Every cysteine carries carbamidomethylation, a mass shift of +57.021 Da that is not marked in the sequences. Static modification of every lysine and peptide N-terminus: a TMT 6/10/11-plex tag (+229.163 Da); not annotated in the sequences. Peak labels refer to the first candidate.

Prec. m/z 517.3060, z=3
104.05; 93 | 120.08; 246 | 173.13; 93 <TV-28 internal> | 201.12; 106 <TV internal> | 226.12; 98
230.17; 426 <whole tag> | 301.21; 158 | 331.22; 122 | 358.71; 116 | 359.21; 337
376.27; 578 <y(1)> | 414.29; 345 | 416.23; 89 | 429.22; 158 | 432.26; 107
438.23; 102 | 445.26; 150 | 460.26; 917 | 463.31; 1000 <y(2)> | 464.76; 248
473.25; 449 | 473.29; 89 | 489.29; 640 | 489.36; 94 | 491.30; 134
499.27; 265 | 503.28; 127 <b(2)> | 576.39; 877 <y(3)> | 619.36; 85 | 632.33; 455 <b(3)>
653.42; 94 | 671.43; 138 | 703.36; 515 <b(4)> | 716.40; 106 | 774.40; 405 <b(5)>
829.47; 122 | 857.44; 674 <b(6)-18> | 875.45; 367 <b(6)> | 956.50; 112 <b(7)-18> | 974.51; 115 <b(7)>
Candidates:
- CLEAATVLSK, 0.99
Intensity explained: 52%
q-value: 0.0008
Protein: Pyruvate dehydrogenase E1 component subunit beta (PDHB, A0ABI7YSZ8)
Residues: 249-258
Organism: Felis catus
Measured neutral mass: 1548.896 Da
Specificity: one end was not made by the enzyme

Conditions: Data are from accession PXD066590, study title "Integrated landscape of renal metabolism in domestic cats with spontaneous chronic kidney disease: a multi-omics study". Organism: Felis catus. Experimental condition: material: kidney cortex. The proteins were cleaved with trypsin. Instrument: Orbitrap Fusion Lumos.